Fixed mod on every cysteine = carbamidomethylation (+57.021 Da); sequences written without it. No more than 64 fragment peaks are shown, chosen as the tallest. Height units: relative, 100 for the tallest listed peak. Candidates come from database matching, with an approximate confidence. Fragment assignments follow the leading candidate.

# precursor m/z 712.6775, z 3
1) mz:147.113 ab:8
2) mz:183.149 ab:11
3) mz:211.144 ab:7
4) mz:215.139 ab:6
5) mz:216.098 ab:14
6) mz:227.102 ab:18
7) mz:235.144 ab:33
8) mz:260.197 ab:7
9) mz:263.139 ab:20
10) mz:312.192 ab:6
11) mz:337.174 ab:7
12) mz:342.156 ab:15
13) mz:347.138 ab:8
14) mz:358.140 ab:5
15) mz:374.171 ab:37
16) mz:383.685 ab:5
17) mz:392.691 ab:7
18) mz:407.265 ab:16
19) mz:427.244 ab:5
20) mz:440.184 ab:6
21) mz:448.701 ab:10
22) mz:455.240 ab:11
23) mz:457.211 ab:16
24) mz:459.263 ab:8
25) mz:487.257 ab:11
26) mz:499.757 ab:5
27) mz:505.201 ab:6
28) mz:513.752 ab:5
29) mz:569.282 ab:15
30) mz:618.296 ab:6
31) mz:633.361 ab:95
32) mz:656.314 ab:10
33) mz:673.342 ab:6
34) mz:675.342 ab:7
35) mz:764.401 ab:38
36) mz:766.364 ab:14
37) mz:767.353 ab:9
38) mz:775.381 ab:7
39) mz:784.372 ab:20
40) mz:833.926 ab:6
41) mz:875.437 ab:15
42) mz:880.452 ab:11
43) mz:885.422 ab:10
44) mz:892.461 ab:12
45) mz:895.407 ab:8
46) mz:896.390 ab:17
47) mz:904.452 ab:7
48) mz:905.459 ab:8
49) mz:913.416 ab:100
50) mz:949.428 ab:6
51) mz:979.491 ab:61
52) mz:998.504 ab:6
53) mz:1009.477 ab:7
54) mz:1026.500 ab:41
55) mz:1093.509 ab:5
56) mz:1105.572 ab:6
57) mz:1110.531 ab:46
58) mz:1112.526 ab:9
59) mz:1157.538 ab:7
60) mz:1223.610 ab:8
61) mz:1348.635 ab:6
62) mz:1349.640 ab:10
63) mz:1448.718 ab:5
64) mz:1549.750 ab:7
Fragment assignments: 147.113: y1, 260.197: y2, 407.265: y3, 633.361: y5, 764.401: y6, 892.461: y7, 979.491: y8, 1110.531: y9, 1223.610: y10, 342.156: b3, 455.240: b4, 569.282: b5, 656.314: b6, 784.372: b7, 392.691: b7++, 913.416: b8, 457.211: b8++, 1026.500: b9, 513.752: b9++, 1157.538: b10, 875.437: y7-NH3, 1093.509: y9-NH3, 1549.750: y13-H2O, 766.364: b7-H2O, 767.353: b7-NH3, 383.685: b7-H2O++, 895.407: b8-H2O, 896.390: b8-NH3, 448.701: b8-NH3++, 1009.477: b9-NH3, 427.244: a4, 885.422: a8, 998.504: a9, 216.098: int. SQ, 227.102: int. PE, 347.138: int. MSQ, 358.140: int. MPE, 374.171: int. PEF, 487.257: int. PEFI
Candidate sequences: {"FGHLNSQEIMSQMPEFIK": "almost certain, 99%"}
Formula: C95H146N24O28S2
Backbone bonds with an ion: 14 of 17
Species: Segatella baroniae

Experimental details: Species: Segatella baroniae B14. The protease here was trypsin. MS/MS on Q Exactive HF, fragmentation by HCD.